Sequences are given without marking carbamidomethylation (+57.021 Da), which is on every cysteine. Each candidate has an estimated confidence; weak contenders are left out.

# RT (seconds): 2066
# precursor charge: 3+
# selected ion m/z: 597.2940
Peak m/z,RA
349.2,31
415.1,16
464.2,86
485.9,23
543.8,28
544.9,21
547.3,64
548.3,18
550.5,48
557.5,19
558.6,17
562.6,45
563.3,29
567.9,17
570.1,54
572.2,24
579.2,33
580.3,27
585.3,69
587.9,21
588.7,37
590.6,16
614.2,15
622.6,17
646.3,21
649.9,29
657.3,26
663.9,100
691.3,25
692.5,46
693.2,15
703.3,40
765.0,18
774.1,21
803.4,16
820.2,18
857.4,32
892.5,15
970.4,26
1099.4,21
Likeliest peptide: M[+15.9949]APVLEEALEQVDSSR
Probability: 99%
Other candidates: none close
Modified residues: oxidation on M1 | Formula: C74H124N20O29S | Matched intensity: 41% | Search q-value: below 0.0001 | Measured neutral mass: 1788.860 Da | Stretches of unproven order: M1-V4, L5-E6, E7-A8, S15-R16
Ions assigned: y_3 349.2, b_4 415.1, y_4 464.2, b_9²⁺ 485.9, b_10²⁺ 550.5, y_5 563.3, b_11²⁺ 614.2, b_6 657.3, b_12²⁺ 663.9, y_6 691.3, b_14²⁺ 765.0, y_7 820.2, b_8 857.4, b_9 970.4, b_10 1099.4

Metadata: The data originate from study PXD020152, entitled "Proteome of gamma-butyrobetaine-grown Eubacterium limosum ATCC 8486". The origin of the sample is Eubacterium limosum. For digestion, trypsin was used. Spectra from Orbitrap Fusion. The fragment scans are low resolution (about ±0.5 m/z).